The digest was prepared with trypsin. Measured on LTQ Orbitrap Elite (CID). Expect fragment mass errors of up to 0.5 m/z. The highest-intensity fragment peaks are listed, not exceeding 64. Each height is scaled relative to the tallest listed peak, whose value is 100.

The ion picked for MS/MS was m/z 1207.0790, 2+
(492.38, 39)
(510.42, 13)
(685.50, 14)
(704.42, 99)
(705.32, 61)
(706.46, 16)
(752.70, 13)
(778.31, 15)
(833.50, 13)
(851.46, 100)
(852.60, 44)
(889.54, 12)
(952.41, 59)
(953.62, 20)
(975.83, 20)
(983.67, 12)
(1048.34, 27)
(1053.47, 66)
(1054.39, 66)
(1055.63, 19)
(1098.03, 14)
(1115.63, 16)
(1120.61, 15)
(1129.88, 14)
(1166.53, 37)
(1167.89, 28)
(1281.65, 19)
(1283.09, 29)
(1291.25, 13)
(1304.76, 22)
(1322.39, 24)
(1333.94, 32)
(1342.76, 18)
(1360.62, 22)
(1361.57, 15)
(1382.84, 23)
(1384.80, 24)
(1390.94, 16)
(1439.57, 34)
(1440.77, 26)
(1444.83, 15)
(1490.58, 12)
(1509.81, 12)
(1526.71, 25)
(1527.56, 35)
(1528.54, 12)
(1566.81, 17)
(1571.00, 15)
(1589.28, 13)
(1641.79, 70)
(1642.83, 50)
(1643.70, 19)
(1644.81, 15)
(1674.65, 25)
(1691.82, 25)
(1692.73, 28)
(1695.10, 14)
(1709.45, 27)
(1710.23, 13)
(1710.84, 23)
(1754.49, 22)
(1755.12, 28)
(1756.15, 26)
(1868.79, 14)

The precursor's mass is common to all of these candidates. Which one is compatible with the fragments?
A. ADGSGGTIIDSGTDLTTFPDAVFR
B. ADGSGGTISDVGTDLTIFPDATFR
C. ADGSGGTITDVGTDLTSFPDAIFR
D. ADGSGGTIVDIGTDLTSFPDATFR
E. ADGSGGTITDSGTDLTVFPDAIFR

A.

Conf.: 0.99
Labelled peaks: y4 = 492.38, y6 = 704.42, y7 = 851.46, y8 = 952.41, y9 = 1053.47, y10 = 1166.53, y11 = 1281.65, y12 = 1382.84, y13 = 1439.57, y14 = 1526.71, y15 = 1641.79, b15 = 1360.62, b18-H2O = 1691.82, y7 isotope = 852.60, b15 isotope = 1361.57, y15 isotope = 1642.83